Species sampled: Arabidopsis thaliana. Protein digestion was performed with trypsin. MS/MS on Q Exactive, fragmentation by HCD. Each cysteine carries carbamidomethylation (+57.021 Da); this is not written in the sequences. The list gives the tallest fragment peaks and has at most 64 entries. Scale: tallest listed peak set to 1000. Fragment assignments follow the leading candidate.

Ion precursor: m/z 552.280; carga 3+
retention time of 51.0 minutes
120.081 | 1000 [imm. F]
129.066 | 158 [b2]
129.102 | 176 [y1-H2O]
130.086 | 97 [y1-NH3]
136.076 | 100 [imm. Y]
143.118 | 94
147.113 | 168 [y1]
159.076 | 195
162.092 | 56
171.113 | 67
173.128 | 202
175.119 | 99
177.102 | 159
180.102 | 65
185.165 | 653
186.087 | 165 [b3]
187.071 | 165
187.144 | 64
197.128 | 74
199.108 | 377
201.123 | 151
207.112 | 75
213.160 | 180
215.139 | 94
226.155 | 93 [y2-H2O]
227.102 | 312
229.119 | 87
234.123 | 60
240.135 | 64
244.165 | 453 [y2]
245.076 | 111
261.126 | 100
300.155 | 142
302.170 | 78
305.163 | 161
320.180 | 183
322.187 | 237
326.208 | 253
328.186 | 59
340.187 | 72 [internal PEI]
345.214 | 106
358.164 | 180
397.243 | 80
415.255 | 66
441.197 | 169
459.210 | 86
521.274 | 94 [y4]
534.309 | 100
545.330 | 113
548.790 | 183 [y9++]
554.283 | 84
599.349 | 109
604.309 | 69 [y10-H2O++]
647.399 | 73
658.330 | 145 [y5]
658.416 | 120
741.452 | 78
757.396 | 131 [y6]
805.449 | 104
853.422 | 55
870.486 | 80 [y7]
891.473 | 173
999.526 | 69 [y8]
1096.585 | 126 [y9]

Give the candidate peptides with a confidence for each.
AGGFPEPEIVHYNPK [very high]

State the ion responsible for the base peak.
Assignment for m/z 120.081: imm. F, i.e. the immonium ion of phenylalanine.

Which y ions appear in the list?
y1, y2, y4, y5, y6, y7, y8 and y9.

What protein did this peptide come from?
Chloroplast stem-loop binding protein of 41 kDa b, chloroplastic (CSP41B, Q9SA52), residues 291 to 305 (other genes whose proteins hold it: 1).